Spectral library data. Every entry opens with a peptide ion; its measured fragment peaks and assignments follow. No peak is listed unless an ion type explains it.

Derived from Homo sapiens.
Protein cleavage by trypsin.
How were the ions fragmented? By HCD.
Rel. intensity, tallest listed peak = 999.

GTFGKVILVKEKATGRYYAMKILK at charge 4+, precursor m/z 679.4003
120.08	354 (immonium F),
129.10	859 (y1-H2O+),
130.09	118 (y1-NH3+),
131.08	120 (a2+),
147.11	234 (y1+),
159.08	120 (b2+),
186.12	110 (int GK),
260.20	228 (y2+),
288.13	123 (b3-H2O+),
333.19	66 (int FGK),
373.28	62 (y3+),
432.26	72 (int FGKV),
590.33	111 (b6+),
600.68	129 (y15+++),
639.88	216 (y22++++),
640.13	364 (y22++++ isotope),
640.38	303 (y22++++ 2nd isotope),
650.91	64 (b12++),
651.41	74 (b12++ isotope),
672.38	88 (y11++),
674.90	533 (parent-H2O++++),
675.15	999 (parent-NH3++++),
675.40	939 (parent-NH3++++ isotope),
703.41	151 (b7+),
707.90	221 (y12++),
709.09	85 (y18+++),
709.42	154 (y18+++ isotope),
742.11	134 (y19+++),
742.45	208 (y19+++ isotope),
771.94	215 (y13++),
781.44	168 (b21+++),
784.81	80 (y20+++),
803.82	247 (y21+++),
804.15	412 (y21+++ isotope),
816.50	172 (b8+),
819.13	93 (b22+++),
819.47	178 (b22+++ isotope),
827.46	87 (y14-H2O++),
836.46	312 (y14++),
836.97	387 (y14++ isotope),
852.84	177 (y22+++),
856.83	94 (b23+++),
900.51	204 (y15++),
915.57	169 (b9+),
950.05	98 (y16++),
950.55	138 (y16++ isotope),
1006.59	81 (y17++),
1063.14	64 (y18++)
Conf.: almost certain, 99%

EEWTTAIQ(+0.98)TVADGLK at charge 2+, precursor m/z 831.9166
129.10	121 (y1-H2O+),
130.09	59 (y1-NH3+),
147.11	108 (y1+),
159.09	999 (immonium W),
173.09	39 (int TA),
231.10	178 (a2+),
241.08	156 (b2-H2O+),
259.09	376 (b2+),
260.14	83 (int WT-CO),
270.13	55 (int WT-H2O),
288.13	124 (int WT),
317.22	327 (y3+),
427.16	218 (b3-H2O+),
432.25	174 (y4+),
445.17	160 (b3+),
503.28	346 (y5+),
528.21	161 (b4-H2O+),
546.22	83 (b4+),
550.31	37 (y11-H2O++),
602.35	157 (y6+),
629.25	86 (b5-H2O+),
700.29	124 (b6-H2O+),
703.40	402 (y7+),
814.43	166 (y8-H2O+),
945.53	830 (y9+),
1016.56	726 (y10+),
1099.60	41 (y11-H2O+),
1117.61	698 (y11+),
1218.66	497 (y12+),
1404.74	112 (y13+)
Conf.: almost certain, 99%